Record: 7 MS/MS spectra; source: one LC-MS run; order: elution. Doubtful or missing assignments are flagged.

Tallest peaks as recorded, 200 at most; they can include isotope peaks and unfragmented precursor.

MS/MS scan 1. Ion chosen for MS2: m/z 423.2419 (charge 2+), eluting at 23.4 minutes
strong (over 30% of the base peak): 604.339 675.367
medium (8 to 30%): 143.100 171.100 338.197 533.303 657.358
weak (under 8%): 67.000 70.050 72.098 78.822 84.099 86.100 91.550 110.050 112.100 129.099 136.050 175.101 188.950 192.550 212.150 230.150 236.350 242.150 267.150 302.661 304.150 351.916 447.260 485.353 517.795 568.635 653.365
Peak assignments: {"675.367": "y6", "604.339": "y5", "533.303": "y4", "338.197": "y6^2", "657.358": "y6-H2O", "653.365": "b7-H2O", "242.150": "b3", "267.150": "y4^2", "230.150": "internal-SK(me)"}
First choice: AVAASK(me)ER
Conf.: medium, 80%
Other candidates: AVAASKE(me)R (very low, 10%)

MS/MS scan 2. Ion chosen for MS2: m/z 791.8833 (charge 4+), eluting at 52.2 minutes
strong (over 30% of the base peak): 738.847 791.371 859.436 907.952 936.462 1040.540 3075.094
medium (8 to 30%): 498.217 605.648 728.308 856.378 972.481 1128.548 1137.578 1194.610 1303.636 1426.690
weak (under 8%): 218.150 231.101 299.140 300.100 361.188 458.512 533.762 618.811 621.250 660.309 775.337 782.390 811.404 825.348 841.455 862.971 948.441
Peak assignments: {"907.952": "y20^2", "859.436": "y19^2", "936.462": "y21^2", "1040.540": "y10", "605.648": "y20^3", "1194.610": "y12", "1137.578": "y11", "856.378": "b10", "782.390": "y17^2", "361.188": "y3", "299.140": "b4"}
First choice: GAP(ox)GEKGEGGPP(ox)GVAGPPGGSGPAGPP(ox)GPQGVKGER
Conf.: very low, 35%

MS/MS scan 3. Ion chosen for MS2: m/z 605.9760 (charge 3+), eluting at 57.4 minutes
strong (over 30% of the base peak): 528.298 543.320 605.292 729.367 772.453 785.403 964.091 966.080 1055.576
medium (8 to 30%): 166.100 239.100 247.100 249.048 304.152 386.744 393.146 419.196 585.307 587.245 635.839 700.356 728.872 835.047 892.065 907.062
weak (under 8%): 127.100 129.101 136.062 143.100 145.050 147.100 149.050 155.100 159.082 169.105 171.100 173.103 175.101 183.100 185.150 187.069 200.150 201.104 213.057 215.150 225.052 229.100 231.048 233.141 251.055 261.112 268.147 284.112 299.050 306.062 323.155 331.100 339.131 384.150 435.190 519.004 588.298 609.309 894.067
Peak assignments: {"1055.576": "y10", "528.298": "y10^2", "772.453": "y7", "543.320": "y5", "785.403": "y15^2", "635.839": "y12^2", "728.872": "y14^2", "585.307": "y11^2", "386.744": "y7^2", "700.356": "y13^2", "229.100": "b2-H2O", "187.069": "internal-GE"}
First choice: VM(ox)LGETNPADSK(me)PGTIR
Conf.: fairly high, 85%
Calculated mass: 1814.9196 Da
Bond coverage: 8 of 16
Order taken from the database: V1-M2, P8-D10, S11-K12, P13-R17

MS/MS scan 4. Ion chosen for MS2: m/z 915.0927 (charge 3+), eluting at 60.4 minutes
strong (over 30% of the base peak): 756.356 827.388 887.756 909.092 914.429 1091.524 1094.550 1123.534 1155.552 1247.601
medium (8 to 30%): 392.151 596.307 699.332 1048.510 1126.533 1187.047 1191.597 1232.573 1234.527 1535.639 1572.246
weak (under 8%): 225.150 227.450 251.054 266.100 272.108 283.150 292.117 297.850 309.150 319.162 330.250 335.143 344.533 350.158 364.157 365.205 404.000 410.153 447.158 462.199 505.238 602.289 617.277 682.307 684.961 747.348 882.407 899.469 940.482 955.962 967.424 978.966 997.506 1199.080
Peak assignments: {"1094.550": "y12", "1091.524": "y24-CH4SO^2", "909.092": "p-H2O^3", "756.356": "y8", "827.388": "y9", "1123.534": "y24^2", "1191.597": "y13", "596.307": "y13^2", "1234.527": "b14-NH3", "699.332": "y7", "1535.639": "b17-NH3", "967.424": "b11-NH3", "940.482": "y10", "997.506": "y11", "602.289": "y6", "617.277": "b14-H2O^2", "682.307": "y7-NH3", "505.238": "y5"}
First choice: QGPSGASGERGPP(ox)GPM(ox)GPPGLAGPPGESGR
Conf.: very low, 20%
Other candidates: QGPSGASGERGPP(ox)GP(ox)MGPPGLAGPPGESGR (very low, 10%); QGPSGASGERGP(ox)P(ox)GPMGPPGLAGPPGESGR (very low, 5%)

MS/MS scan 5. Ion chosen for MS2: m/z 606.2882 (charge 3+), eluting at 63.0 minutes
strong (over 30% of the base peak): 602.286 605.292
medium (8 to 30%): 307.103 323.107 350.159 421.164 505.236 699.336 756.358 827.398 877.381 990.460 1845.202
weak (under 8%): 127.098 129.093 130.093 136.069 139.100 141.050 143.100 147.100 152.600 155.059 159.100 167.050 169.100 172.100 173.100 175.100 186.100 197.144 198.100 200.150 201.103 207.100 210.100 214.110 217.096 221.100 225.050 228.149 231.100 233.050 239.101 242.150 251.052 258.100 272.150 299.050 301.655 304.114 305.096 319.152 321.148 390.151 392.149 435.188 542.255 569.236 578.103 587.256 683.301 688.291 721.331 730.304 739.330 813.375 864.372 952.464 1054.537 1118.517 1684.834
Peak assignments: {"602.286": "y6", "877.381": "b10", "756.358": "y8", "699.336": "y7", "827.398": "y9", "990.460": "b11", "505.236": "y5", "1118.517": "b13", "739.330": "y8-NH3", "569.236": "b6", "242.150": "internal-GLA"}
First choice: GPP(ox)GPM(ox)GPPGLAGPPGESGR
Conf.: very low, 10%
Other candidates: GPP(ox)GPMGPP(ox)GLAGPPGESGR (very low, 10%); GP(ox)P(ox)GPMGPPGLAGPPGESGR (very low, 5%); GPP(ox)GP(ox)MGPPGLAGPPGESGR (very low, 5%)

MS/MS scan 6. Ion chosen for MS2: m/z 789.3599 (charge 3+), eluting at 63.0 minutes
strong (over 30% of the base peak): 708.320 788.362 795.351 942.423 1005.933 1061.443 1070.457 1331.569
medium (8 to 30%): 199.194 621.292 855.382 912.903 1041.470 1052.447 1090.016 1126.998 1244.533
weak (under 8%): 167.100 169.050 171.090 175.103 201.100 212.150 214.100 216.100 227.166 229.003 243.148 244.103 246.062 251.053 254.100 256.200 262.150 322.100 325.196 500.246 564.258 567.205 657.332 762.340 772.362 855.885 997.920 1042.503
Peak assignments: {"1070.457": "y20^2", "795.351": "y8", "1005.933": "y19^2", "942.423": "y9", "1331.569": "y13", "1061.443": "y20-H2O^2", "708.320": "y7", "621.292": "y6", "855.382": "y16^2", "1126.998": "y21^2", "1244.533": "y12", "912.903": "y17^2", "855.885": "y16^2 M+1", "262.150": "y2"}
First choice: LLEGEDAH(cam)LSSSQFSSGSQSSR
Conf.: medium, 70%

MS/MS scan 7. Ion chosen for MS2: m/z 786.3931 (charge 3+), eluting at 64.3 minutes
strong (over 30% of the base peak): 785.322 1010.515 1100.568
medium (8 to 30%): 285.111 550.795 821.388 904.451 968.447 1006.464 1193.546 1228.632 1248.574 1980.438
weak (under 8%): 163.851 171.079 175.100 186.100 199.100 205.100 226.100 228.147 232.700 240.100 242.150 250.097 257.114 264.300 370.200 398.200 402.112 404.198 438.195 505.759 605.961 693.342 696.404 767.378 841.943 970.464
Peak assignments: {"1010.515": "y9", "1006.464": "b8", "1248.574": "b10", "821.388": "b6", "693.342": "b5", "505.759": "y9^2"}
First choice: (cam)-HLEQQQGQLEVPEQQVGQPK
Conf.: very low, 25%
Other candidates: H(cam)LEQQQGQLEVPEQQVGQPK (very low, 10%)

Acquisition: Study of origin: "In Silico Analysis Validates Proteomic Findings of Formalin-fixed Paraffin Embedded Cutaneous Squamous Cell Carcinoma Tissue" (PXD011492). The analysed material came from Homo sapiens. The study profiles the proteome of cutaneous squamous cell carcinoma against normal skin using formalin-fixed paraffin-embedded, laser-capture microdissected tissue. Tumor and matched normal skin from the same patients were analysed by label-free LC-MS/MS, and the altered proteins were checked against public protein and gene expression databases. Experimental condition: material: skin tissue, formalin-fixed paraffin-embedded, laser-capture microdissected; clinical group: normal skin. The sample was digested using trypsin. The instrument in this experiment was LTQ Orbitrap.